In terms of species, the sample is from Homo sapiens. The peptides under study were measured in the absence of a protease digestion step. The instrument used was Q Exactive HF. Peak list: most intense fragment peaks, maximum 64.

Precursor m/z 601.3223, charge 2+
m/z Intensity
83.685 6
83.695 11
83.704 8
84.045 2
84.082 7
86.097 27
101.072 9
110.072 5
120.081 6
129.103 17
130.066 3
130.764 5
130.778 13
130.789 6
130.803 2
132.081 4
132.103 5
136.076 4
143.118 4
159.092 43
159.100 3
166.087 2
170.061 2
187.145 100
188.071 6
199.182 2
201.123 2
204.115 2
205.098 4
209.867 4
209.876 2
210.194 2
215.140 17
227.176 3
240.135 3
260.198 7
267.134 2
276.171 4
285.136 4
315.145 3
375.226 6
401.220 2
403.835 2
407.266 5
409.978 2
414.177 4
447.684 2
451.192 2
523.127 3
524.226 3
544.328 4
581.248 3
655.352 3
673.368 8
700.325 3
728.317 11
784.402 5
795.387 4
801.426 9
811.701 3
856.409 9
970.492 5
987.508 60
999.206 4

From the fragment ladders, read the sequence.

With m/z 601.3223 and charge 2+, the precursor has a neutral mass of 1200.630 Da.

y ions: C-terminus first, starting mass water plus a proton (19.018):
y1 132.103: +113.085 = L/I
y2 260.198: +128.095 = K
y3 407.266: +147.068 = F
y4 544.328: +137.062 = H
y5 673.368: +129.040 = E
y6 801.426: +128.058 = Q
y7 987.508: +186.082 = W
End of the y ladder to MH+: 214.13 = a gap (could be L/I + T, in either order)

From the N-terminus, the b series, with one proton (1.007) as its origin:
b2 215.140: +214.133 = a gap (could be L/I + T, in either order)
b3 401.220: +186.080 = W
b? 795.387: +394.167 = an open gap
Mass difference, last b ion to MH+ minus H2O: 388.24 = an open gap

Sequence with mass gaps: [gap 214.133]WQEHFKL. Leu and Ile weigh the same, so both are written L.

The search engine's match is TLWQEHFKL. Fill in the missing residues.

214.133: TL, 214.132 by calculation
The peptide's calculated mass is 1200.629 Da.

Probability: 99%
Identified fragments: 84.045 -> imm(E-H2O), 84.082 -> imm(K-NH3), 86.097 -> imm(L/I), 101.072 -> imm(Q), 110.072 -> imm(H), 120.081 -> imm(F), 132.103 -> y1, 159.092 -> imm(W), 187.145 -> a2, 215.140 -> b2, 260.198 -> y2, 276.171 -> int FK, 285.136 -> int HF, 315.145 -> int WQ, 401.220 -> b3, 407.266 -> y3, 414.177 -> int EHF, 544.328 -> y4, 581.248 -> int WQEH, 655.352 -> y5-H2O, 673.368 -> y5, 784.402 -> y6-NH3, 795.387 -> b6, 801.426 -> y6, 970.492 -> y7-NH3, 987.508 -> y7